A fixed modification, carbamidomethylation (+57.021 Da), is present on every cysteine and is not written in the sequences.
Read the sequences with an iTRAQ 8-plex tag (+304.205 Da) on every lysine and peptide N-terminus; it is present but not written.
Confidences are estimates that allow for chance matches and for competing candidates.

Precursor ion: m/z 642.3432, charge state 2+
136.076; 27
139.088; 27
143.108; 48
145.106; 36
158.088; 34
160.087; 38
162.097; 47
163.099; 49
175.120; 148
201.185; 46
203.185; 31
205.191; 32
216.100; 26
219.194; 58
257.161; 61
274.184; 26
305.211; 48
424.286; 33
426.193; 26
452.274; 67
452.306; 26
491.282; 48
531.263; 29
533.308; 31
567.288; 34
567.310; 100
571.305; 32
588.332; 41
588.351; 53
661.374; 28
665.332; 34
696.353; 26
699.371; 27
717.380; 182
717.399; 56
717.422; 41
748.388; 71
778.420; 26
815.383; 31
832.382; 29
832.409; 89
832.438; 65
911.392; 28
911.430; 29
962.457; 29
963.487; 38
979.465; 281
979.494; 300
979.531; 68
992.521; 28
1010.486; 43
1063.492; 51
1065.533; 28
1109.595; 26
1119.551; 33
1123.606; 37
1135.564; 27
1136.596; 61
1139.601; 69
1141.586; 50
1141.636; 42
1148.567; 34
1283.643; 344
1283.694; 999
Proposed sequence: FDENTVVR
Certainty: very high
Modifications: only the fixed ones; Observed mass: 1282.672 Da
Fragment ions: {"1283.694": "p", "717.380": "y6", "175.120": "y1", "567.310": "b2", "832.409": "y7", "452.274": "b1", "257.161": "y2-NH3", "588.351": "y5", "305.211": "cleaved tag", "424.286": "a1", "815.383": "y7-NH3", "911.430": "b5", "699.371": "y6-H2O", "274.184": "y2", "696.353": "b3", "1109.595": "b7"}

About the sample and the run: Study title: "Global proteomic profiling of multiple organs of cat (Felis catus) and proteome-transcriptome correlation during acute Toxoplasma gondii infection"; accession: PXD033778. Biological source: Felis catus. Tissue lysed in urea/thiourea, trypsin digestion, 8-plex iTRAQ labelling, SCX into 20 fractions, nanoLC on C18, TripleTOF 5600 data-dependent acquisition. Sample details: time: 7 days post-infection. Cleavage enzyme: trypsin. Acquired on TripleTOF 5600.